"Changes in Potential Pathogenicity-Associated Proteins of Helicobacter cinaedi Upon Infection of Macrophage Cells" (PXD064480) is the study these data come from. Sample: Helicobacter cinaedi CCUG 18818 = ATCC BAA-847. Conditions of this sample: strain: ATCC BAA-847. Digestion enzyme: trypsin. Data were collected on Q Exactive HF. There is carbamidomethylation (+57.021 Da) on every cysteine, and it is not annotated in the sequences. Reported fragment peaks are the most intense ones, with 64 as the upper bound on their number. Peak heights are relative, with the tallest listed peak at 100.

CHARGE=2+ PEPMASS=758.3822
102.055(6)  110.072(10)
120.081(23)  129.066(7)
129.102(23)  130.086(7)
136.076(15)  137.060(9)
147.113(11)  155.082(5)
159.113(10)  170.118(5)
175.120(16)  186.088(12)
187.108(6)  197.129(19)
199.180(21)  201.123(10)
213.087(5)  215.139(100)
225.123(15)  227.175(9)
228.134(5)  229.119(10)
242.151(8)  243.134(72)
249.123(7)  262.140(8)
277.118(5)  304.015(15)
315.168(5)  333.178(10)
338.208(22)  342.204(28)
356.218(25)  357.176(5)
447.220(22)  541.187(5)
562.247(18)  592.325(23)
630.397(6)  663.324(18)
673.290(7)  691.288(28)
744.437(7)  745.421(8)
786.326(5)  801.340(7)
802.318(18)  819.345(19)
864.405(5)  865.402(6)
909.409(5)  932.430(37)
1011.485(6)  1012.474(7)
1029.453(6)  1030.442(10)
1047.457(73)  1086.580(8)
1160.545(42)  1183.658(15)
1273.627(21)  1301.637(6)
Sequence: EILLDLQEDNADK
Reliability: firm, 99%
PTMs: none | Formula: C64H106N16O26 | Mass error: +2.3 ppm | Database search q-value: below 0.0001 | Source protein: Phosphoribosylformylglycinamidine synthase subunit PurS (purS, A0AAI8MMV0) | Order not shown by the fragments: E1-I2
Ions assigned: 147.113 [y(1)], 262.140 [y(2)], 333.178 [y(3)], 447.220 [y(4)], 562.247 [y(5)], 691.288 [y(6)], 819.345 [y(7)], 932.430 [y(8)], 1047.457 [y(9)], 1160.545 [y(10)], 1273.627 [y(11)], 243.134 [b(2)], 356.218 [b(3)], 129.102 [y(1)-H2O], 130.086 [y(1)-NH3], 315.168 [y(3)-H2O], 801.340 [y(7)-H2O], 802.318 [y(7)-NH3], 1029.453 [y(9)-H2O], 1030.442 [y(9)-NH3], 225.123 [b(2)-H2O], 338.208 [b(3)-H2O], 102.055 [a(1)], 215.139 [a(2)], 186.088 [int NA], 199.180 [int IL-CO], 201.123 [int LD-CO], 227.175 [int IL], 229.119 [int LD], 242.151 [int LQ], 342.204 [int LLD], 357.176 [int DLQ]